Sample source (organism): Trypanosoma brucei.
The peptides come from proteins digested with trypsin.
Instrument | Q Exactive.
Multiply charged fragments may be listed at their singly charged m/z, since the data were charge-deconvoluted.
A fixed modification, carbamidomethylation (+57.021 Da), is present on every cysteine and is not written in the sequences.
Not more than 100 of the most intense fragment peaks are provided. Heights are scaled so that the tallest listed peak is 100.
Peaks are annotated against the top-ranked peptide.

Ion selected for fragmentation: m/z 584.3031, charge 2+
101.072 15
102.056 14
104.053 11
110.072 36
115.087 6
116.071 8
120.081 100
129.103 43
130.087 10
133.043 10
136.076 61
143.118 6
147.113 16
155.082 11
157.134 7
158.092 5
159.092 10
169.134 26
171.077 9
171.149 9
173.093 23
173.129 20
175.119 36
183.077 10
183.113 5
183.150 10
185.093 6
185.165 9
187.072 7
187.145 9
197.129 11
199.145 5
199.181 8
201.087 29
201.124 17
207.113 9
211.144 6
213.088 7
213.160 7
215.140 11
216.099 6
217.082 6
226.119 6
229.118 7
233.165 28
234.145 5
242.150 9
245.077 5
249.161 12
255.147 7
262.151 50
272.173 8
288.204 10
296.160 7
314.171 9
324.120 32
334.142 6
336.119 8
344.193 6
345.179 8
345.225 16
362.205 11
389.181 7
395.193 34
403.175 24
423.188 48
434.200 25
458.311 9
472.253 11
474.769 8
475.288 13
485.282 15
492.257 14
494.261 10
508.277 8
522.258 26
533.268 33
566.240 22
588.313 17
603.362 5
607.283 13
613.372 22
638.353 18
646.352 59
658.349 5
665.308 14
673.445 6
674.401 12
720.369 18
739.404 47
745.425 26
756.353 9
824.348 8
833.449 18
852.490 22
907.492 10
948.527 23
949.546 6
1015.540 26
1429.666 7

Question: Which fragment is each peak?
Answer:
175.119: y1 +R
262.151: y2 +S
434.200: y4 +GD
533.268: y5 +V
646.352: y6 +L
745.425: y7 +V
324.120: b3 +[Gln->pyro-Glu]-QDP
423.188: b4 +V
522.258: b5 +V
158.092: y1-NH3
395.193: a4
494.261: a5
101.072: imm Q

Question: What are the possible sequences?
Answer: [Gln->pyro-Glu]-QDPVVLVGDSR
Reliability: confident, 99%

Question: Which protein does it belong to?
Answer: Dynein intermediate chain, putative (Tb11.02.2640, Q385R8), residues 591 to 601.

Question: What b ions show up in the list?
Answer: b3, b4 and b5.

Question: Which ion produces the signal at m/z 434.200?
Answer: m/z 434.200, ion y4, the last 4 residues (GDSR), charge 1+.

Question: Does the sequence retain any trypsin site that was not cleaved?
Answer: None.